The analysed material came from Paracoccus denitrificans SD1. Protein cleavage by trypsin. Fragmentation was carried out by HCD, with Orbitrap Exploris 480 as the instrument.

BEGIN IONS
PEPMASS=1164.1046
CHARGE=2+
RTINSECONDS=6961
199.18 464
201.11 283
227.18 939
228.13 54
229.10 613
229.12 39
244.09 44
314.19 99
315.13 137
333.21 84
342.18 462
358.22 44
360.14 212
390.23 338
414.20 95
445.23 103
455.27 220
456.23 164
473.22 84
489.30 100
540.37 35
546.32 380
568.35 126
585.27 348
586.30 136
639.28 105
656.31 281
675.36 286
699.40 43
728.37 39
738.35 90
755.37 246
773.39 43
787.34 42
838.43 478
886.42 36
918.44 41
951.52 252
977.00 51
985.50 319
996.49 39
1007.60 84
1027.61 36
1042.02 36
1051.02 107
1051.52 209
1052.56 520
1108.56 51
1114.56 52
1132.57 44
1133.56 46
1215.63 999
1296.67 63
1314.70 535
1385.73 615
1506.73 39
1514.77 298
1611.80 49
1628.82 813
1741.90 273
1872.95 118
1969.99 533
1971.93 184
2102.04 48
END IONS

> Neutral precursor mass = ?
Applying (m/z − 1.00728) × 2 yields 2326.195 Da.

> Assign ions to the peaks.
y3+ 333.21
y4+ 390.23
y5+ 489.30
y6+ 546.32
y7+ 675.36
y8+ 838.43
y9+ 951.52
y10+ 1052.56
y11+ 1215.63
y12+ 1314.70
y13+ 1385.73
y14+ 1514.77
y15+ 1628.82
y16+ 1741.90
y17+ 1872.95
y18+ 1969.99
y18++ 985.50
y19++ 1051.02
b2+ 227.18
b3+ 358.22
b4+ 455.27
b6+ 699.40
y12-H2O+ 1296.67
y15-NH3+ 1611.80
y18-NH3++ 977.00
y19-H2O++ 1042.02
b9-NH3+ 996.49
a2+ 199.18
internal-MP-CO 201.11
internal-IN 228.13
internal-MP 229.10
internal-NE 244.09
internal-NEA 315.13
internal-LMP 342.18
internal-MPM 360.14
internal-NEAV 414.20
internal-PMIN 456.23
internal-LMPM 473.22
internal-PMINE 585.27
internal-PMINEA 656.31
y19++ 13C 1051.52

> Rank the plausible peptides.
ILMPMINEAVYTLYEGVGSVK
P(correct): 0.99
Other candidates: none close

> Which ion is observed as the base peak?
At m/z 1215.63 the ion is y11+, which denotes the last 11 residues (YTLYEGVGSVK), charge 1+.